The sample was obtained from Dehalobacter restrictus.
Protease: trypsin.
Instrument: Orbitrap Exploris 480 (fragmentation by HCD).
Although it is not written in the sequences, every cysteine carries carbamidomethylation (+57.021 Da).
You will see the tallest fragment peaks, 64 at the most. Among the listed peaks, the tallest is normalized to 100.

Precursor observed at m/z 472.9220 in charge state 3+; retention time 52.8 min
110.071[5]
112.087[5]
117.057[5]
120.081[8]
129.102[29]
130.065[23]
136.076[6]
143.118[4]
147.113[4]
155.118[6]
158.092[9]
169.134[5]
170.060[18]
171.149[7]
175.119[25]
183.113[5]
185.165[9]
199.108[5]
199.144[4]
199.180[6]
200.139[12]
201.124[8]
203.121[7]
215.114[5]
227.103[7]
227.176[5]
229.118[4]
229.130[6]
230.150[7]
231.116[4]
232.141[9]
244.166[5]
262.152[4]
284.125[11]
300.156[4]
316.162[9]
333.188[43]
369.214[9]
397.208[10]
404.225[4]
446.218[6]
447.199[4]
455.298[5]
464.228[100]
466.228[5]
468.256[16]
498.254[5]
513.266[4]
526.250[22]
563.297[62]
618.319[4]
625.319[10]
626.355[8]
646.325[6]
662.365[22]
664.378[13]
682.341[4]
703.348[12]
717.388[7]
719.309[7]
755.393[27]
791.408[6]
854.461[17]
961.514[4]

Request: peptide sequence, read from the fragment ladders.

The precursor's neutral mass is 1415.744 Da, given m/z 472.9220 and charge 3+.

Here is the y series, read from the C-terminus and starting from water plus a proton (19.018):
y1 175.119: +156.101 = R
y2 232.141: +57.022 = G
y3 333.188: +101.047 = T
y4 464.228: +131.040 = M
y5 563.297: +99.069 = V
y6 662.365: +99.068 = V
y7 791.408: +129.043 = E
y9 961.514: +170.106 = tentatively A + V, or G + L/I, order unknown
The last y ion falls 455.24 short of MH+, which corresponds to a gap, left open

For the b series, read from the N-terminus and start from a proton (1.007):
b2 230.150: +229.143 = tentatively K + T, order unknown
b? 513.266: +283.116 = tentatively P + W, order unknown
b? 626.355: +113.089 = L/I
b? 755.393: +129.038 = E
b? 854.461: +99.068 = V

Between the cleavages of b 230.150 and y 961.514, by the precursor mass: 226.09 = tentatively E + P, order unknown
Between the cleavages of b 513.266 and y 961.514, by the precursor mass: 57.02 = G

These steps get as far as <229.143><226.09>GLEVVMTGR, leaving the gaps open. Leu and Ile weigh the same, so both are written L.

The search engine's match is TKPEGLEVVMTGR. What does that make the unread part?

TK weighs 229.143, for the gap of 229.143.
PE weighs 226.095, for the gap of 226.09.
Total: 1415.744 Da calculated, 1415.744 Da from the precursor.

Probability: 98%
Matched peaks: 112.087 is immonium R-NH3; 158.092 is y1-NH3; 171.149 is int. VV-CO; 175.119 is y1; 199.108 is int. PE-CO; 199.144 is int. VV; 201.124 is int. EV-CO; 203.121 is int. VM-CO; 215.114 is y2-NH3; 227.103 is int. PE; 229.118 is int. EV; 230.150 is b2; 231.116 is int. VM; 232.141 is y2; 284.125 is int. PEG; 300.156 is int. EGL; 316.162 is y3-NH3; 333.188 is y3; 397.208 is int. PEGL; 446.218 is y4-H2O; 447.199 is y4-NH3; 464.228 is y4; 513.266 is b5; 526.250 is int. PEGLE; 563.297 is y5; 625.319 is int. PEGLEV; 626.355 is b6; 662.365 is y6; 755.393 is b7; 791.408 is y7; 854.461 is b8; 961.514 is y9